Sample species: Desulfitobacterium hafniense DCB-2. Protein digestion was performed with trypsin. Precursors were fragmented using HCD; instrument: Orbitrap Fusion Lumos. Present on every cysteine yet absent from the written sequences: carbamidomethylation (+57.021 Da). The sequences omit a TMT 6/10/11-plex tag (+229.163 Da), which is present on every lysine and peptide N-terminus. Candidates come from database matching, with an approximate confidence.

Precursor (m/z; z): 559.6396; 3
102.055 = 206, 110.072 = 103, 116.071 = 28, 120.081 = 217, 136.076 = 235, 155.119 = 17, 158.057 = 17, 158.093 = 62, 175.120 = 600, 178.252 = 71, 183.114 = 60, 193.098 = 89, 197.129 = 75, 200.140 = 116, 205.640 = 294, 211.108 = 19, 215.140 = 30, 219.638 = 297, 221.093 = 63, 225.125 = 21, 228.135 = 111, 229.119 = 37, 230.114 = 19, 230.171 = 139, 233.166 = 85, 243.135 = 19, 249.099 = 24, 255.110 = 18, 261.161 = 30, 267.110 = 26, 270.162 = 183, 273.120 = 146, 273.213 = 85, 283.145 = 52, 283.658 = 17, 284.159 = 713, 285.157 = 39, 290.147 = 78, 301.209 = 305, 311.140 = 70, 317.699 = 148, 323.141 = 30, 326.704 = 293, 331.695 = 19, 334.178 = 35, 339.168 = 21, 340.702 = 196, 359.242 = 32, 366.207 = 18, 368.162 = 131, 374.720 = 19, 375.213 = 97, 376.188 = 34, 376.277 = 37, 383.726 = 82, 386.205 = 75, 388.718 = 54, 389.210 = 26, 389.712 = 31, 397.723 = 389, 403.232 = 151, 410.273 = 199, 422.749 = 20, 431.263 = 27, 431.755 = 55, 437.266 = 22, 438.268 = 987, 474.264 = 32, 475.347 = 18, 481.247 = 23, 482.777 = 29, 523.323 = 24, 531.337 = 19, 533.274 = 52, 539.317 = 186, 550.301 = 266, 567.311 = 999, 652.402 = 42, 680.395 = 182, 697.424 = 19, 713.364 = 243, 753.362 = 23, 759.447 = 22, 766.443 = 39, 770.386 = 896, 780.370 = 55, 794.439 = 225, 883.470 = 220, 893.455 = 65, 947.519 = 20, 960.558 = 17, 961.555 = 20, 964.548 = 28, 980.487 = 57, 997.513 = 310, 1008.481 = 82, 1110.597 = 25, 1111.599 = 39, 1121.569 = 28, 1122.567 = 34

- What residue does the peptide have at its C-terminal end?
  Residue: arginine (R).

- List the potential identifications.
  AHEINIGYFIDR
Match probability: 0.99

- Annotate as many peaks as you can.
  102.06 imm E
110.07 imm H
120.08 imm F
136.08 imm Y
158.09 y1-NH3
175.12 y1
193.10 internal-GY-CO
200.14 internal-IN-CO
215.14 internal-EI-CO
219.64 b2^2
221.09 internal-GY
225.13 internal-EI-H2O
228.14 internal-IN
229.12 internal-ID
230.17 whole tag
233.17 internal-FI-CO
243.14 internal-EI
249.10 internal-HE-H2O
261.16 internal-FI
267.11 internal-HE
273.12 y2-NH3
273.21 a1
283.15 internal-YF-CO
284.16 b3^2
285.16 internal-NIG
290.15 y2
301.21 b1
311.14 internal-YF
331.70 b4-H2O^2
334.18 internal-IGY
340.70 b4^2
368.16 internal-GYF
376.19 internal-FID
386.21 y3-NH3
388.72 b5-H2O^2
389.21 b5-NH3^2
397.72 b5^2
403.23 y3
410.27 a2
438.27 b2
474.26 b7-NH3^2
481.25 internal-IGYF
482.78 b7^2
533.27 y4-NH3
539.32 a3
550.30 y4
567.31 b3
652.40 a4
680.40 b4
713.36 y5
753.36 y6-NH3
766.44 a5
770.39 y6
794.44 b5
883.47 y7
947.52 b7-NH3
964.55 b7
980.49 y8-NH3
997.51 y8
1110.60 y9

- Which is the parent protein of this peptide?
  Radical SAM domain protein (Dhaf_4178, B8FTU4), residues 56 to 67.

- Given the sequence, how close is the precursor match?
  The calculated m/z equals 559.6368; accordingly, the error equals +5.0 ppm.

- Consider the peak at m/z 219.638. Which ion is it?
  The peak at m/z 219.638 belongs to b2^2, i.e. the first 2 residues (AH), charge 2+.

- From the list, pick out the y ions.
  y1, y2, y3, y4, y5, y6, y7, y8 and y9.